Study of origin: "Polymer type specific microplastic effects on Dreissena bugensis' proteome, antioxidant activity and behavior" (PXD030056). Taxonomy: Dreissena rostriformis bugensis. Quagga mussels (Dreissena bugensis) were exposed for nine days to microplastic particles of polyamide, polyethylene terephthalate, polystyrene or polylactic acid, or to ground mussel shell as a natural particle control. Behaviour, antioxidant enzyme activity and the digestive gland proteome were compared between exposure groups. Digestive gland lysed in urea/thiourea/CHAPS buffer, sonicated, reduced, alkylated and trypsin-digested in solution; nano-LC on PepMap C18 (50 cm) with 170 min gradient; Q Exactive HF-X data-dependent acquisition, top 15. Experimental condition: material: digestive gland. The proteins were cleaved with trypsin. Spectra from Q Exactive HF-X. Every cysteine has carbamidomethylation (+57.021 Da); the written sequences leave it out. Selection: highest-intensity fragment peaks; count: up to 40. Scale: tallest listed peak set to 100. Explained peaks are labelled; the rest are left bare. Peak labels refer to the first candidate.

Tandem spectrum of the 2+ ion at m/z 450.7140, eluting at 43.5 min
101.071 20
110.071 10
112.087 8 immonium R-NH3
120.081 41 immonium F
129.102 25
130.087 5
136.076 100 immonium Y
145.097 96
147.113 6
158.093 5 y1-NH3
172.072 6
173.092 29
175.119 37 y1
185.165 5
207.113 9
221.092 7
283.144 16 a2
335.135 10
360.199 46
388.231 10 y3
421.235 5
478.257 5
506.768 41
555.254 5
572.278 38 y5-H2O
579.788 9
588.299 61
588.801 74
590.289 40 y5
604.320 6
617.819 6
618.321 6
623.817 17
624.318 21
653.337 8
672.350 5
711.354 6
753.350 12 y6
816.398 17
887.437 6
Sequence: FYSDNVR
Est. probability: 0.95
PTMs: none
Intensity explained: 35%
Cleavages seen: 4 of 6
Neutral mass: 899.413 Da
Peptide ends: one end was not made by the enzyme
Residues whose order the peaks leave open: S3-D4, N5-V6